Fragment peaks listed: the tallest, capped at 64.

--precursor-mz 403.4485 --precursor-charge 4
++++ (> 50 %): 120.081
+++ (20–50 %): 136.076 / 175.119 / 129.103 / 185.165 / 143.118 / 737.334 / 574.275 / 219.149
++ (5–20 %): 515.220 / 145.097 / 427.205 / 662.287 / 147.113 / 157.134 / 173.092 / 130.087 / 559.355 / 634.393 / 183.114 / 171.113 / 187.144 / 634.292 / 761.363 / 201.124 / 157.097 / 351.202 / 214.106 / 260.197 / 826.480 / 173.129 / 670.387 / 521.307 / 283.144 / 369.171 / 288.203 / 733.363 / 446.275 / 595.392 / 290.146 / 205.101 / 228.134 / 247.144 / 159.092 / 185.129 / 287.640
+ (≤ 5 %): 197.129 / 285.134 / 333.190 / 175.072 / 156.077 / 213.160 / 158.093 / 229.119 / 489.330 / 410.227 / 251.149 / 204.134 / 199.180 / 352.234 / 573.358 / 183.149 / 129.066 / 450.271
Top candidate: IDRENFVYFHDR
Estimated confidence: very strong
Modified residues: none
Elemental formula: C73H103N21O21
Matched intensity: 41%
Bonds covered: 6 of 11
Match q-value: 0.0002
Taxon: Mus musculus
Cleavage: one end was not made by the enzyme
Stretches of unproven order: I1-D2, R3-V7
Peak annotations:
120.081,immonium F
136.076,immonium Y
158.093,y1-NH3
175.119,y1
201.124,a2
205.101,y3-H2O++
214.106,y3++
229.119,b2
287.640,y4++
290.146,y2
369.171,y5++
427.205,y3
515.220,DREN internal
574.275,y4
737.334,y5

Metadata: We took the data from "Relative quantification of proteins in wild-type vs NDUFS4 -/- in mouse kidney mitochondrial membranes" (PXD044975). organism=Mus musculus. The sample: material: kidney mitochondrial membranes; genotype: wild type; health: healthy; time: age 4-5 weeks. For digestion, trypsin was used. The measurements used Q Exactive HF as the mass spectrometer and HCD for fragmentation.